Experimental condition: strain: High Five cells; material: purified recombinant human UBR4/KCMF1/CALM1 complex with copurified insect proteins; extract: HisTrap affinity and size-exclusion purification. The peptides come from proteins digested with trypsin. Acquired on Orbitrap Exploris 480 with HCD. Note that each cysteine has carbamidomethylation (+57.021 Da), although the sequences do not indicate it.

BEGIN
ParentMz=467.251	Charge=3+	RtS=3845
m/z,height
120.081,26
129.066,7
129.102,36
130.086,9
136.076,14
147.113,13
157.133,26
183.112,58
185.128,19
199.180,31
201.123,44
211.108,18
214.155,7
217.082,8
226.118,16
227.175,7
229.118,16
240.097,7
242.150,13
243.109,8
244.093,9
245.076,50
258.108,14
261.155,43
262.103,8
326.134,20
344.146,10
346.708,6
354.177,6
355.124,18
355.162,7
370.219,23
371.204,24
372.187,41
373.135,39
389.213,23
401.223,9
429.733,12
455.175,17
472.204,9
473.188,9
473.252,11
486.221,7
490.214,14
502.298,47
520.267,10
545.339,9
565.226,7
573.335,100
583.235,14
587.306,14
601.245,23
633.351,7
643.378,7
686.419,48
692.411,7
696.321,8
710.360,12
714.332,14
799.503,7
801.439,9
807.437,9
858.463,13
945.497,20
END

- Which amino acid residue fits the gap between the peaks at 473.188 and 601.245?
  The spacing of 128.057 matches glutamine (Q), whose residue mass is 128.059.

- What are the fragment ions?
  147.113 is y1 +K, 261.155 is y2 +N, 389.213 is y3 +Q, 502.298 is y4 +I, 573.335 is y5 +A, 686.419 is y6 +L, 799.503 is y7 +I, 229.118 is b2 +EV, 344.146 is b3 +D, 473.188 is b4 +E, 601.245 is b5 +Q, 714.332 is b6 +I, 129.102 is y1-H2O, 130.086 is y1-NH3, 371.204 is y3-H2O, 372.187 is y3-NH3, 211.108 is b2-H2O, 326.134 is b3-H2O, 455.175 is b4-H2O, 583.235 is b5-H2O, 696.321 is b6-H2O, 201.123 is a2, 157.133 is int LA-CO, 185.128 is int LA, 199.180 is int IL-CO, 214.155 is int QI-CO, 217.082 is int DE-CO, 227.175 is int IL, 240.097 is int EQ-H2O, 242.150 is int QI, 243.109 is int QN, 245.076 is int DE, 258.108 is int EQ, 355.124 is int DEQ-H2O, 373.135 is int DEQ, 472.204 is int VDEQ, 486.221 is int DEQI

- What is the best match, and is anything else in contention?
  1. EVDEQILAIQNK (confidence 99%)